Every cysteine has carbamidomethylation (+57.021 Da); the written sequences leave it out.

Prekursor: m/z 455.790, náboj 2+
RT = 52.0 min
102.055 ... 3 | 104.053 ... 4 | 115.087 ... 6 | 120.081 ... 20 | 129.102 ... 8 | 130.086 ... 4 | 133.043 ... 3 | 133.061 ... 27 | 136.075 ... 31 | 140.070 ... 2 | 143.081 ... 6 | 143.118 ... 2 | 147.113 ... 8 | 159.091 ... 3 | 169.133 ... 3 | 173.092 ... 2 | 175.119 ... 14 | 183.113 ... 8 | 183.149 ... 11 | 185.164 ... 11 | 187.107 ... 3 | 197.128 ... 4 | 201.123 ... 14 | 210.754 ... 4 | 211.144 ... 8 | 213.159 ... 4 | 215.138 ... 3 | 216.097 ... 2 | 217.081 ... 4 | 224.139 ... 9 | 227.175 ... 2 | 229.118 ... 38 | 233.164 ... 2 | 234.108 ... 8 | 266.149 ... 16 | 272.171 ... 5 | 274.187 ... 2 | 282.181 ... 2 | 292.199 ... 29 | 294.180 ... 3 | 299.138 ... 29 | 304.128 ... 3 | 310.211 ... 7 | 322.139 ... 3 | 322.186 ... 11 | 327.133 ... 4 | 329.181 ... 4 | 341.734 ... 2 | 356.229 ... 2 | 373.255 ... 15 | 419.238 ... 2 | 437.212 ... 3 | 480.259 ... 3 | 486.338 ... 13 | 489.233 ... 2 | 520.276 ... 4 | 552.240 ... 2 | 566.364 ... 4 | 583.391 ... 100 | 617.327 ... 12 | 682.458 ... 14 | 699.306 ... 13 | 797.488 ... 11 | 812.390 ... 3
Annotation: {"175.12": "y1+ +R", "274.19": "y2+ +V", "373.26": "y3+ +V", "486.34": "y4+ +I", "583.39": "y5+ +P", "292.20": "y5++", "682.46": "y6+ +V", "341.73": "y6++", "797.49": "y7+ +D", "229.12": "b2+ +LD", "356.23": "y3-NH3+", "566.36": "y5-NH3+", "201.12": "a2+", "169.13": "internal VP-CO", "183.15": "internal PI-CO", "185.16": "internal IV-CO", "197.13": "internal VP", "211.14": "internal PI", "213.16": "internal IV", "310.21": "internal VPI"}
Leading candidate: LDVPIVVR
Posterior probability: 0.99
Could also be: n/a
Chemical formula: C42H75N11O11
Cleavages seen: 7 of 7
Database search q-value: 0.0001
From protein: Succinate--CoA ligase [GDP-forming] subunit beta, mitochondrial (LOC116305138, A0A6P8IUW5)

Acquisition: Sample organism: Actinia fragacea. Conditions of this sample: material: nematocysts; extract: SDT buffer protein extract, trypsin digest. Digestion protease: trypsin. Instrument used: Q Exactive HF.